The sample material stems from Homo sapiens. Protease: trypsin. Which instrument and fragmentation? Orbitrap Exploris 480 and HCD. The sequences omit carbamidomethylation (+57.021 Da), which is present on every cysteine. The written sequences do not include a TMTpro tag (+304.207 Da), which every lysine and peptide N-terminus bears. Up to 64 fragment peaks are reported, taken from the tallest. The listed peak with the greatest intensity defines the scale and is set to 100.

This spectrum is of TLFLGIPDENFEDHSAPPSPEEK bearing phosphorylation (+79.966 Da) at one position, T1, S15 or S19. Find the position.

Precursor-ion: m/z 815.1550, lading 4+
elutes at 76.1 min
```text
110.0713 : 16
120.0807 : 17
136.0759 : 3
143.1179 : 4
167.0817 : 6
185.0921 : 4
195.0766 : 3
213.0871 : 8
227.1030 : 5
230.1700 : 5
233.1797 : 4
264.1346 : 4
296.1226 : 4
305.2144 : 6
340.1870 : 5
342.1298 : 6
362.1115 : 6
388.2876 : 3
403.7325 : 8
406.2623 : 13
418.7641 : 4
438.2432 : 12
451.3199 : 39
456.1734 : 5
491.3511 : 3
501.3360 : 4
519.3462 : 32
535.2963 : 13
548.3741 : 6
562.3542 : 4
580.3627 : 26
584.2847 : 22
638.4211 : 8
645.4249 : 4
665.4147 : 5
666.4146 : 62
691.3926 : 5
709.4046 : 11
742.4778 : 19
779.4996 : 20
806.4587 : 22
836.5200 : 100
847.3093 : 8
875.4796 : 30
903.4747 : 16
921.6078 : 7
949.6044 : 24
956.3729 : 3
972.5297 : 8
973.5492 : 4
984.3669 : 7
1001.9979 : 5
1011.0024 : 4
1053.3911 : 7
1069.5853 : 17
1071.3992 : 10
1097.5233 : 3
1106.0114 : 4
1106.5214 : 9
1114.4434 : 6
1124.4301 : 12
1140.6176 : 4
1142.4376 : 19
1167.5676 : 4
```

The position is S19, as in TLFLGIPDENFEDHSAPPS[Phospho]PEEK. The fragment evidence, y7^2 at 584.2847 and y7 at 1167.5676, agrees with S19 but not with S15. The fragment evidence, b2 at 519.3462, b3 at 666.4146 and b5 at 836.5200, agrees with S19 but not with T1.

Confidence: 99%
Interpreted peaks: y1 +K 451.3199, y2 +E 580.3627, y3 +E 709.4046, y4 +P 806.4587, y4^2 403.7325, y7 +PPS[Phospho] 1167.5676, y7^2 584.2847, b1 +T 406.2623, b2 +L 519.3462, b3 +F 666.4146, b4 +L 779.4996, b5 +G 836.5200, b6 +I 949.6044, y2-18 562.3542, y3-18 691.3926, y5-98 875.4796, y5-98^2 438.2432, y6-98 972.5297, y7-98 1069.5853, y7-98^2 535.2963, y8-98 1140.6176, y17-98^2 1106.0114, b2-18 501.3360, b15-17^2 1001.9979, a2 491.3511, a3 638.4211, a6 921.6078, internal PD-28 185.0921, internal PD 213.0871, internal PE 227.1030, internal PDE 342.1298, internal PPS[Phospho] 362.1115, internal PDEN 456.1734, immonium H 110.0713, immonium F 120.0807, whole tag 305.2144, y17-98^2 13C 1106.5214